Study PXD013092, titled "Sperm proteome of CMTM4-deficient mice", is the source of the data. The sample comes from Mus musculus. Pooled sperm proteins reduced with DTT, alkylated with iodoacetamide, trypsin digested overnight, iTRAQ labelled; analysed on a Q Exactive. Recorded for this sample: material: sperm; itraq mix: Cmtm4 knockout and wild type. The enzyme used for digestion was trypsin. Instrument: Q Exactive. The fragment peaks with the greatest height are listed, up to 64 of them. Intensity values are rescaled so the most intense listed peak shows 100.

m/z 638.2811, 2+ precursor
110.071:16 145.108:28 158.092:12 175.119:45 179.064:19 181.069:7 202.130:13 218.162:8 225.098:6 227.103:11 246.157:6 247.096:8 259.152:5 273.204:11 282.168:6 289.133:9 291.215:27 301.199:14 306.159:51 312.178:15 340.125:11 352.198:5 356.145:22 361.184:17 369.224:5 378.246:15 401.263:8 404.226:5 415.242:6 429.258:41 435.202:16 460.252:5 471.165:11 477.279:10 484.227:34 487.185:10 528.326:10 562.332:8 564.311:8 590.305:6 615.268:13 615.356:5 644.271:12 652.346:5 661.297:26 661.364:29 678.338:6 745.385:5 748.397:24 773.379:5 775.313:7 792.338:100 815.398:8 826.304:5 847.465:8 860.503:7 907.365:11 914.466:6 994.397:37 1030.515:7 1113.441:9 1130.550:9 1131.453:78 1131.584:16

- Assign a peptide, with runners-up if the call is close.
  [+144.1021]-HSDMPEEMR
Confidence in the match: confident
Not ruled out: none close

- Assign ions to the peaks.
  * 110.07 = imm. H
* 145.11 = tag ion
* 158.09 = y1-NH3
* 175.12 = y1
* 282.17 = b1
* 289.13 = y2-NH3
* 306.16 = y2
* 356.15 = int. PEE
* 435.20 = y3
* 484.23 = b3
* 487.19 = int. MPEE
* 615.27 = b4
* 644.27 = y5-NH3
* 661.30 = y5
* 775.31 = y6-NH3
* 792.34 = y6
* 907.37 = y7
* 994.40 = y8